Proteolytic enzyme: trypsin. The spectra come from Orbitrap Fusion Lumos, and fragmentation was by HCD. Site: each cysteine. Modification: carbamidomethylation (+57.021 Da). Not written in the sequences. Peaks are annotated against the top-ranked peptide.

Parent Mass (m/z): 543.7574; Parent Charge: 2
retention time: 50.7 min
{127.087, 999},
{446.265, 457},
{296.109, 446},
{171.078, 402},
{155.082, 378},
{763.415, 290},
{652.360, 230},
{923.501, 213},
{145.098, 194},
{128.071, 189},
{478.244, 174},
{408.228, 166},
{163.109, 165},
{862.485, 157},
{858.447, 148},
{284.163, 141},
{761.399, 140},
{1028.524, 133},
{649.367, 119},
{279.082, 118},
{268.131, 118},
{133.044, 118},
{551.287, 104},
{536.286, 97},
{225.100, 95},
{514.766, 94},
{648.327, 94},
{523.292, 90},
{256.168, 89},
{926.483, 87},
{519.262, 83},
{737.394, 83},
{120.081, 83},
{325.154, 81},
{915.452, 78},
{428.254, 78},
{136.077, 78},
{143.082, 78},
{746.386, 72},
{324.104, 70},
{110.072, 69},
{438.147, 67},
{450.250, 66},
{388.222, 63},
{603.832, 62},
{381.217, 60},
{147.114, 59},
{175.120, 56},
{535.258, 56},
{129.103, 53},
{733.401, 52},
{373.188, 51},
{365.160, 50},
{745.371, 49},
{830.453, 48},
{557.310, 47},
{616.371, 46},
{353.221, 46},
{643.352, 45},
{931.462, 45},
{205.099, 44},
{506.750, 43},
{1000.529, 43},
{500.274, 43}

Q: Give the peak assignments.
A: {"147.11": "y1 +K", "408.23": "y4 +GGF", "536.29": "y5 +Q", "649.37": "y6 +L", "763.42": "y7 +N", "926.48": "y8 +Y", "324.10": "b2 +CY", "438.15": "b3 +N", "129.10": "y1-H2O", "519.26": "y5-NH3", "746.39": "y7-NH3", "133.04": "a1", "296.11": "a2", "120.08": "Imm-F", "136.08": "Imm-Y"}

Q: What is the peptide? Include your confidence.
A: CYNLQGGFK
Confidence: secure, 99%
Competing matches: n/a

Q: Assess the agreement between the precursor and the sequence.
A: Computed m/z 543.7555, giving +3.5 ppm error.